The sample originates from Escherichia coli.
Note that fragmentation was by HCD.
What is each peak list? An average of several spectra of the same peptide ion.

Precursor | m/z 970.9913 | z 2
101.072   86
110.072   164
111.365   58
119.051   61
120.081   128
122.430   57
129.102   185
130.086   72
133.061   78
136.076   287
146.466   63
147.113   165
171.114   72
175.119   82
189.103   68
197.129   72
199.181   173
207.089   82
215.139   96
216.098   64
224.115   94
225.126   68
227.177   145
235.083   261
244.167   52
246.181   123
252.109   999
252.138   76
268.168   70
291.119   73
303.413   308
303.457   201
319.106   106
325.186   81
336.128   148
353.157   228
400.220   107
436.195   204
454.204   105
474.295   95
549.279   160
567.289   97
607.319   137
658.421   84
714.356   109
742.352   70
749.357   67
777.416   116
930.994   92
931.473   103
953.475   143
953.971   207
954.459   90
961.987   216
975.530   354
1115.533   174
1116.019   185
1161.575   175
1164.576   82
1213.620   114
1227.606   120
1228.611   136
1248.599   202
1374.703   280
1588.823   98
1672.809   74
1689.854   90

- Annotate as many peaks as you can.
  y1 +K: 147.113
y2 +V: 246.181
y4 +DL: 474.295
y6 +AL: 658.421
y10: 1227.606
y11 +F: 1374.703
y13 +TI: 1588.823
y14 +T: 1689.854
b2 +NH: 252.109
b3 +T: 353.157
b4 +T: 454.204
b5 +I: 567.289
b6 +F: 714.356
y1-H2O: 129.102
y1-NH3: 130.086
b2-NH3: 235.083
b3-NH3: 336.128
b4-H2O: 436.195
b5-H2O: 549.279
a2: 224.115
parent-H2O++: 961.987
int. TI-H2O: 197.129
int. TI: 215.139
imm. H: 110.072
imm. F: 120.081
imm. Y: 136.076
y10 M+1: 1228.611

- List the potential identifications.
  NHTTIFSEW(kyn)YALDLVK - 0.99

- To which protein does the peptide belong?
  Succinate dehydrogenase flavoprotein subunit (sdhA, P0AC41), residues 156 to 171.